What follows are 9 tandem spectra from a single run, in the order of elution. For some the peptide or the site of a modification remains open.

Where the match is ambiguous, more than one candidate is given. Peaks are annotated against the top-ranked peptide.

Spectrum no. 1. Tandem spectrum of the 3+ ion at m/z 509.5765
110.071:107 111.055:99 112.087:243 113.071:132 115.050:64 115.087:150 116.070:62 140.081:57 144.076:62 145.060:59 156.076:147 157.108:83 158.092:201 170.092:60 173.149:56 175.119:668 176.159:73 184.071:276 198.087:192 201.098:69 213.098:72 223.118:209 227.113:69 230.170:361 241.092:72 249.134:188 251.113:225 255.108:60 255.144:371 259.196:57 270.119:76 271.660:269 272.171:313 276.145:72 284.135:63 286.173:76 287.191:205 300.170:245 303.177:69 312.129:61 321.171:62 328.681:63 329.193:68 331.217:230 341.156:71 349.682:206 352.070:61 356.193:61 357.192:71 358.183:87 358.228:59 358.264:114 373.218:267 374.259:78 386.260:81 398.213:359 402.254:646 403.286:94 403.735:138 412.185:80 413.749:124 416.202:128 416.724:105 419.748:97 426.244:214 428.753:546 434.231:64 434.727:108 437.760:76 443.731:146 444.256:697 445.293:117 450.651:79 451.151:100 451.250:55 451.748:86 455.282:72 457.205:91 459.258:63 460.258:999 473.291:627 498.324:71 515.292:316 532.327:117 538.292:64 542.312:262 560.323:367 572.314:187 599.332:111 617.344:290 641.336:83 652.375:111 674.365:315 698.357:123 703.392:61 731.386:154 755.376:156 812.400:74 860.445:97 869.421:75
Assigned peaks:
  175.119 y1
  272.171 y2
  373.218 y3
  444.256 y4
  515.292 y5
  572.314 y6
  331.217 b1
  402.254 b2
  473.291 b3
  560.323 b4
  617.344 b5
  674.365 b6
  731.386 b7
  157.108 y1-H2O
  158.092 y1-NH3
  255.144 y2-NH3
  356.193 y3-NH3
  426.244 y4-H2O
  641.336 y7-H3PO4
  321.171 y7-H3PO4++
  698.357 y8-H3PO4
  349.682 y8-H3PO4++
  755.376 y9-H3PO4
  812.400 y10-H3PO4
  869.421 y11-H3PO4
  455.282 b3-H2O
  542.312 b4-H2O
  599.332 b5-H2O
  374.259 a2
  445.293 a3
  532.327 a4
  703.392 a7
  115.050 int. GG
  145.060 int. SG
  112.087 imm(R-NH3)
  230.170 intact tag
Peptide candidates: {"(tmt)-TAASGGGGS(ph)GAATPR": "confident, 99%"}
Calculated mass: 1525.7089 Da
Bond coverage: 13 of 14
Protein: EML-like second beta-propeller domain-containing protein (CHLRE_06g303400v5, A0A2K3DR49)
Precursor neutral mass: 1525.708 Da

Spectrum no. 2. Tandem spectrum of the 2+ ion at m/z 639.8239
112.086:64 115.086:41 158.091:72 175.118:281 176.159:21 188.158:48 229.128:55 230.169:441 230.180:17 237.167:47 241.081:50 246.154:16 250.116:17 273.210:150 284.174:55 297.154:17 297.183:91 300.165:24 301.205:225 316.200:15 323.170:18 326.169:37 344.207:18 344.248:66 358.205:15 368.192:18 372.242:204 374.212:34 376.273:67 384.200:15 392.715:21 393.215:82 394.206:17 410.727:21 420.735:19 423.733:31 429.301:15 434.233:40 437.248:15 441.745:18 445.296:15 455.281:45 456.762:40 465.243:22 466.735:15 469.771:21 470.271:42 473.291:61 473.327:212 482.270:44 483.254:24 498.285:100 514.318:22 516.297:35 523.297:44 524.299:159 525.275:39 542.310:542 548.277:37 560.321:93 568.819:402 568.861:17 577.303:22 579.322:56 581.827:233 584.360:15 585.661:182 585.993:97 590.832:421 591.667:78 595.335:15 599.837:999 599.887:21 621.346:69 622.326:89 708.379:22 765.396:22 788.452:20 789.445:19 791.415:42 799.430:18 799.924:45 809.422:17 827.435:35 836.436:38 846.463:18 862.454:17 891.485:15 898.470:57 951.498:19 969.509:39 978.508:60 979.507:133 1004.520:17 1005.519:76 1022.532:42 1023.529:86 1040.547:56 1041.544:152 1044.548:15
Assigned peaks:
  175.118 y1
  246.154 y2
  374.212 y4
  301.205 b1
  372.242 b2
  473.291 b3
  158.091 y1-NH3
  229.128 y2-NH3
  300.165 y3-NH3
  525.275 y6-NH3
  622.326 y7-NH3
  708.379 y8-H3PO4
  809.422 y9-H3PO4
  455.281 b3-H2O
  273.210 a1
  344.248 a2
  445.296 a3
  590.832 p-H3PO4++
  297.154 int. PAGA
  323.170 int. PPAG
  368.192 int. PAGAA
  394.206 int. PPAGA
  465.243 int. PPAGAA
  112.086 imm(R-NH3)
  230.169 intact tag
Peptide candidates: {"(tmt)-AATS(ph)PPAGAAR": "confident, 98%"}
Calculated mass: 1277.6332 Da
Bond coverage: 6 of 10
Precursor neutral mass: 1277.633 Da

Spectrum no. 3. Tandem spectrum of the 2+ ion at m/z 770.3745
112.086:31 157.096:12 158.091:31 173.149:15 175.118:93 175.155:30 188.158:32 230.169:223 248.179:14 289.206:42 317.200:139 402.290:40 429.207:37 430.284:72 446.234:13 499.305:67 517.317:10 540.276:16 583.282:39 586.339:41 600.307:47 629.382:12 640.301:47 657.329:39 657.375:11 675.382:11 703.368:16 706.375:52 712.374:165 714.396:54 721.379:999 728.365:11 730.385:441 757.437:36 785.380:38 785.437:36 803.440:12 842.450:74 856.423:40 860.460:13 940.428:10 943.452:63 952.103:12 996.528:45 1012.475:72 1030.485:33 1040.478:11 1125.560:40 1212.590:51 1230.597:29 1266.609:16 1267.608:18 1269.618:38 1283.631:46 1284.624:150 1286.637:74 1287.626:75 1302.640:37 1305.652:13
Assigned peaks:
  175.118 y1
  446.234 y4
  600.307 y6
  657.329 y7
  728.365 y8
  785.380 y9
  856.423 y10
  943.452 y11
  317.200 b1
  430.284 b2
  940.428 b8
  158.091 y1-NH3
  429.207 y4-NH3
  583.282 y6-NH3
  640.301 y7-NH3
  1012.475 y12-H3PO4
  1125.560 y13-H3PO4
  499.305 b3-H3PO4
  586.339 b4-H3PO4
  657.375 b5-H3PO4
  714.396 b6-H3PO4
  785.437 b7-H3PO4
  842.450 b8-H3PO4
  996.528 b10-H3PO4
  289.206 a1
  402.290 a2
  721.379 p-H3PO4++
  112.086 imm(R-NH3)
  230.169 intact tag
Peptide candidates: {"(tmt)-SLS(ph)SAGAGPGPSSR": "likely, 75%", "(tmt)-SLSS(ph)AGAGPGPSSR": "unlikely, 25%"}
Protein: Uncharacterized protein (CHLRE_01g034500v5, A0A2K3E742)
Precursor neutral mass: 1538.734 Da

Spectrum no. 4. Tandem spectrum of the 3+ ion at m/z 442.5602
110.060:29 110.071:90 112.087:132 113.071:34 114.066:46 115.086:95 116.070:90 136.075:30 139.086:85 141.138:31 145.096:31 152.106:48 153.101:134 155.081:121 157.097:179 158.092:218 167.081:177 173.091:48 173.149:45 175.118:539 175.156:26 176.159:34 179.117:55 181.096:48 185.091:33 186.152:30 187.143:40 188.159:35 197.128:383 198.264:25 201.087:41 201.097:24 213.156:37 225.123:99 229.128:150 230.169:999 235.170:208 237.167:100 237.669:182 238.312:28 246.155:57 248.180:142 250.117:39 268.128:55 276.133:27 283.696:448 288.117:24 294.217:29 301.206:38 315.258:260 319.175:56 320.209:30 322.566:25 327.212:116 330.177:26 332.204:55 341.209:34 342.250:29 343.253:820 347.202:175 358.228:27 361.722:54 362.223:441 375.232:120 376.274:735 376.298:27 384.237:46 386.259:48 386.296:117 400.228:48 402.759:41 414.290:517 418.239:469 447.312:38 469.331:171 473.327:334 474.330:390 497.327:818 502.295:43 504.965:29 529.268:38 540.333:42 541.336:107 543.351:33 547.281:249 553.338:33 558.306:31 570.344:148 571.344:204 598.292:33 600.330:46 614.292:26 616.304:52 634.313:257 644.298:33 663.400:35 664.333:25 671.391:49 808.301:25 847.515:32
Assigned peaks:
  175.118 y1
  246.155 y2
  347.202 y3
  418.239 y4
  547.281 y5
  634.313 y6
  343.253 b1
  414.290 b2
  158.092 y1-NH3
  229.128 y2-NH3
  330.177 y3-NH3
  400.228 y4-H2O
  529.268 y5-H2O
  616.304 y6-H2O
  497.327 b3-H3PO4
  315.258 a1
  386.296 a2
  288.117 int. SEA
  112.087 imm(R-NH3)
  230.169 intact tag
Peptide candidates: {"(tmt)-LAT(ph)PSEATAR": "confident, 99%"}
Calculated mass: 1324.6591 Da
Bond coverage: 8 of 9
Protein: Uncharacterized protein (CHLRE_12g531800v5, A8IVW2)
Precursor neutral mass: 1324.659 Da

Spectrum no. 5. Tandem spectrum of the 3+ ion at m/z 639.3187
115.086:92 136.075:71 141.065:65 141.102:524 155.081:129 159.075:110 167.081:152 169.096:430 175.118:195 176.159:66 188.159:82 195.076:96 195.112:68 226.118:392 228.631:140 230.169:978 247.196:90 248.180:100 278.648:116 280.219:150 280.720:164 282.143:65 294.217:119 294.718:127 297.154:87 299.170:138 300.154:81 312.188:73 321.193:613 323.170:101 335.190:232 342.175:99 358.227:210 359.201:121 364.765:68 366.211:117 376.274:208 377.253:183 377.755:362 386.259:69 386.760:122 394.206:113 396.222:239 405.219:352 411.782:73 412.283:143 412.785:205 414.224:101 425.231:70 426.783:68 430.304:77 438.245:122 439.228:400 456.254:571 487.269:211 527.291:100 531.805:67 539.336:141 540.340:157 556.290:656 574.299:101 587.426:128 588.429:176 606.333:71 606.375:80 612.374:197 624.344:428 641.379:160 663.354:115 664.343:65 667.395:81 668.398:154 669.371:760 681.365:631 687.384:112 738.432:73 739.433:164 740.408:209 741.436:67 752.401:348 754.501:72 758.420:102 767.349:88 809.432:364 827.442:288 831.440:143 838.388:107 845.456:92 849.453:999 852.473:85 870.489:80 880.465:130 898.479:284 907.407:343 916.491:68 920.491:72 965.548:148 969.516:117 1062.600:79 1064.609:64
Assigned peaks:
  175.118 y1
  359.201 y3
  456.254 y4
  228.631 y4++
  527.291 y5
  624.344 y6
  681.365 y7
  752.401 y8
  849.453 y9
  425.231 y9++
  920.491 y10
  358.227 b1
  487.269 b2
  767.349 b4
  838.388 b5
  342.175 y3-NH3
  438.245 y4-H2O
  439.228 y4-NH3
  606.333 y6-H2O
  663.354 y7-H2O
  664.343 y7-NH3
  831.440 y9-H2O
  556.290 b3-H3PO4
  669.371 b4-H3PO4
  740.408 b5-H3PO4
  827.442 b6-H3PO4
  907.407 b6-H2O
  898.479 b7-H3PO4
  969.516 b8-H3PO4
  141.065 int. AS-H2O
  141.102 int. AP-CO
  155.081 int. GP
  159.075 int. AS
  169.096 int. AP
  195.112 int. PP
  226.118 int. PAG
  282.143 int. PPS
  297.154 int. APAG
  323.170 int. PAGP
  394.206 int. PAGPA
  230.169 intact tag
Peptide candidates: {"(tmt)-QES(ph)LASAAPAGPAPPSR": "confident, 99%"}
Calculated mass: 1914.9403 Da
Bond coverage: 13 of 16
Protein: Uncharacterized protein (CHLRE_16g682850v5, A0A2K3CUY1)
Precursor neutral mass: 1914.934 Da

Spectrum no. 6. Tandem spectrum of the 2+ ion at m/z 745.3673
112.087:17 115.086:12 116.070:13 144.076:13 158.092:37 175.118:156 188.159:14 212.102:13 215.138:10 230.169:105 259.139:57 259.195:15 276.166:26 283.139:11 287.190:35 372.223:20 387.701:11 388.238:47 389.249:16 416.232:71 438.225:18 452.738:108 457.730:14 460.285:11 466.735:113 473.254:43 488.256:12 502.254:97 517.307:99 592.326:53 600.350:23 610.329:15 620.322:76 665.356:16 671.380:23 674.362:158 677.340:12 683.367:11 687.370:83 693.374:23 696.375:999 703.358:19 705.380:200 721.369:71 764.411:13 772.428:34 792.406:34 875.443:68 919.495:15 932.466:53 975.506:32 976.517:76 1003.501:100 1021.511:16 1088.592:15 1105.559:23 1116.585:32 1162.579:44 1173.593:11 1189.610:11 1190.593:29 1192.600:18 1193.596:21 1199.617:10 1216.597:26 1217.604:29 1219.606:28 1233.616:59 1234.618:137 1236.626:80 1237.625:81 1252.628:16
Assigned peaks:
  175.118 y1
  276.166 y2
  389.249 y3
  460.285 y4
  517.307 y5
  287.190 b1
  416.232 b2
  473.254 b3
  620.322 b4
  721.369 b5
  792.406 b6
  158.092 y1-NH3
  259.139 y2-NH3
  372.223 y3-NH3
  600.350 y6-H3PO4
  671.380 y7-H3PO4
  772.428 y8-H3PO4
  919.495 y9-H3PO4
  976.517 y10-H3PO4
  1105.559 y11-H3PO4
  703.358 b5-H2O
  875.443 b7-H3PO4
  932.466 b8-H3PO4
  1003.501 b9-H3PO4
  1116.585 b10-H3PO4
  259.195 a1
  388.238 a2
  592.326 a4
  693.374 a5
  764.411 a6
  696.375 p-H3PO4++
  215.138 int. LT
  112.087 imm(R-NH3)
  230.169 intact tag
Peptide candidates: {"(tmt)-GEGFTAT(ph)GALTR": "confident, 99%"}
Calculated mass: 1488.7177 Da
Bond coverage: 11 of 11
Protein: EF-hand domain-containing protein (CHLRE_01g051050v5, A8HNF2)
Precursor neutral mass: 1488.720 Da

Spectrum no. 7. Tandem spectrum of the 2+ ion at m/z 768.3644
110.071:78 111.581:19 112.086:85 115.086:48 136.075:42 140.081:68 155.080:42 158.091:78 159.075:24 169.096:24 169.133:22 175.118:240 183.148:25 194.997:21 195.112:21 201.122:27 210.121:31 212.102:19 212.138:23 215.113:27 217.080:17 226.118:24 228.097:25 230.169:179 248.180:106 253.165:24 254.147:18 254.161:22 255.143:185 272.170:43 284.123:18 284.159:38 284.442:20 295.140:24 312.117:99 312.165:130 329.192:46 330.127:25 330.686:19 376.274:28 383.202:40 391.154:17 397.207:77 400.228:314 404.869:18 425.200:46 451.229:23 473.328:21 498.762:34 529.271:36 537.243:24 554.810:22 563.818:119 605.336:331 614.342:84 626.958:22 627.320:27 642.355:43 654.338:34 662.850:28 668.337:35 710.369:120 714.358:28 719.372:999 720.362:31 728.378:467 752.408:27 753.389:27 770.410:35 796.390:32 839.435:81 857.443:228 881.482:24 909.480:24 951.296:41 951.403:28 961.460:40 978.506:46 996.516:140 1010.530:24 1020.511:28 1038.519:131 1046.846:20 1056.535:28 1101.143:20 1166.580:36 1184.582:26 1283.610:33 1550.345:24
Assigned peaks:
  175.118 y1
  272.170 y2
  329.192 y3
  400.228 y4
  529.271 y5
  642.355 y6
  770.410 y7
  857.443 y8
  563.818 y10++
  158.091 y1-NH3
  254.161 y2-H2O
  255.143 y2-NH3
  312.165 y3-NH3
  383.202 y4-NH3
  752.408 y7-H2O
  753.389 y7-NH3
  839.435 y8-H2O
  996.516 y9-NH3
  498.762 y9-NH3++
  554.810 y10-H2O++
  605.336 y11-H3PO4++
  662.850 y12-H3PO4++
  312.117 b3-H3PO4
  425.200 b4-H3PO4
  668.337 b6-H3PO4
  796.390 b7-H3PO4
  909.480 b8-H3PO4
  1038.519 b9-H3PO4
  1166.580 b11-H3PO4
  719.372 p-H3PO4++
  155.080 int. GP
  226.118 int. AGP
  112.086 imm(R-NH3)
Peptide candidates: {"(ac)-ADT(ph)LRSQLEAGPR": "confident, 98%"}
Calculated mass: 1534.7141 Da
Bond coverage: 9 of 12
Protein: Inner-arm dynein f/I1 light chain (MOT7, A0A2K3E783)
Precursor neutral mass: 1534.714 Da

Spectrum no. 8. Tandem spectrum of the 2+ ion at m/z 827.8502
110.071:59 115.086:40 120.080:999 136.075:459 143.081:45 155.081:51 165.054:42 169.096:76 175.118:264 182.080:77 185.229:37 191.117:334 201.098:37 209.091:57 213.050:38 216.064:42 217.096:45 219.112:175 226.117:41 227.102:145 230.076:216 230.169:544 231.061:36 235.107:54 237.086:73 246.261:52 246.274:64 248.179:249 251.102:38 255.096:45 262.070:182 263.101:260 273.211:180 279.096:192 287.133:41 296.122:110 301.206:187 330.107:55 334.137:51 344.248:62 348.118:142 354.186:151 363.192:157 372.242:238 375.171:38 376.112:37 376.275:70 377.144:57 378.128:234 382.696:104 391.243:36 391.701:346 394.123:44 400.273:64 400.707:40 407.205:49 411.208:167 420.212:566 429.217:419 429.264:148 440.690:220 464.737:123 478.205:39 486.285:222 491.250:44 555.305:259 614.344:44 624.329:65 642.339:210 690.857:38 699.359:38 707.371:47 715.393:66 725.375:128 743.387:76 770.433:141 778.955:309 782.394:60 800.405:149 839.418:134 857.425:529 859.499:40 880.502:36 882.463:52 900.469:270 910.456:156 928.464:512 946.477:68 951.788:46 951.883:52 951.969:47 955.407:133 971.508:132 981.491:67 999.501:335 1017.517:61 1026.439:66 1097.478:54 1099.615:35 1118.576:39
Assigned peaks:
  182.080 y1
  296.122 y2
  301.206 b1
  372.242 b2
  429.264 b3
  486.285 b4
  955.407 b9
  1026.439 b10
  1097.478 b11
  279.096 y2-NH3
  394.123 y3-NH3
  555.305 b5-H3PO4
  642.339 b6-H3PO4
  743.387 b7-H3PO4
  800.405 b8-H3PO4
  857.425 b9-H3PO4
  928.464 b10-H3PO4
  999.501 b11-H3PO4
  273.211 a1
  344.248 a2
  287.133 int. TGGA
  334.137 int. AFD
  377.144 int. FDN
  120.080 imm(F)
  136.075 imm(Y)
  230.169 intact tag
Peptide candidates: {"(tmt)-AAGGS(ph)STGGAAFDNY": "possible, 55%", "(tmt)-AAGGSS(ph)TGGAAFDNY": "unlikely, 30%", "(tmt)-AAGGSST(ph)GGAAFDNY": "unlikely, 10%"}
Protein: Phototropin (PHOT, Q8LPD9)
Precursor neutral mass: 1653.686 Da

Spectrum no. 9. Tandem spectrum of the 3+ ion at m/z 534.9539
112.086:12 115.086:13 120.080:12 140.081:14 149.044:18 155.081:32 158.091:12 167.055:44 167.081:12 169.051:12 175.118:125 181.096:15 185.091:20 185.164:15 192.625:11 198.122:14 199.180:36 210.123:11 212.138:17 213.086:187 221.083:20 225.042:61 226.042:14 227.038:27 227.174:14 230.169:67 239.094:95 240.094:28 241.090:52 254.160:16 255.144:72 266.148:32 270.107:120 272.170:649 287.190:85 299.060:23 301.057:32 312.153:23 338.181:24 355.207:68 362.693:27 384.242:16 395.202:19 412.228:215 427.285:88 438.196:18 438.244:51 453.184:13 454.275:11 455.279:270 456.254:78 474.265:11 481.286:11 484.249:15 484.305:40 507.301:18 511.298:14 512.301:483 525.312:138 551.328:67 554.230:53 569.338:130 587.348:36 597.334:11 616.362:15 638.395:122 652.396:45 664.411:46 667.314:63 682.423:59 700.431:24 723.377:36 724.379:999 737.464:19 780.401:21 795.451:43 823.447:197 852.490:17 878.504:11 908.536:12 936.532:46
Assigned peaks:
  175.118 y1
  272.170 y2
  453.184 y3
  554.230 y4
  667.314 y5
  780.401 y6
  287.190 b1
  384.242 b2
  455.279 b3
  512.301 b4
  724.379 b6
  823.447 b7
  936.532 b8
  158.091 y1-NH3
  254.160 y2-H2O
  255.144 y2-NH3
  355.207 y3-H3PO4
  456.254 y4-H3PO4
  569.338 y5-H3PO4
  682.423 y6-H3PO4
  427.285 a3
  484.305 a4
  795.451 a7
  908.536 a8
  155.081 int. GP
  185.091 int. PD-CO
  199.180 int. LL-CO
  213.086 int. PD
  227.174 int. LL
  270.107 int. GPD
  312.153 int. PDV
  438.196 int. PAGPD
  112.086 imm(R-NH3)
  230.169 intact tag
Peptide candidates: {"(tmt)-GPAGPDVLLTT(ph)PR": "confident, 99%"}
Calculated mass: 1601.8381 Da
Bond coverage: 11 of 12
Protein: Cilia- and flagella-associated protein 43 (CHLRE_08g374700v5, A0A2K3DHL8)
Precursor neutral mass: 1601.840 Da

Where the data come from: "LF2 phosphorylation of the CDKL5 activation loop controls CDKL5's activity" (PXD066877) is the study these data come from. The biological source of the sample is Chlamydomonas reinhardtii. The study asks how the kinase CDKL5 (LF5) is activated by LF2 and how its loss changes cilia in Chlamydomonas. Purified flagella from wild type and lf5 mutant cells, along with CDKL5 mutant and rescued strains, were compared by TMT-labelled proteomics and phosphoproteomics. Each run holds a TMT mix of several strains. The protein sample was treated with trypsin for digestion. Fragmented using HCD.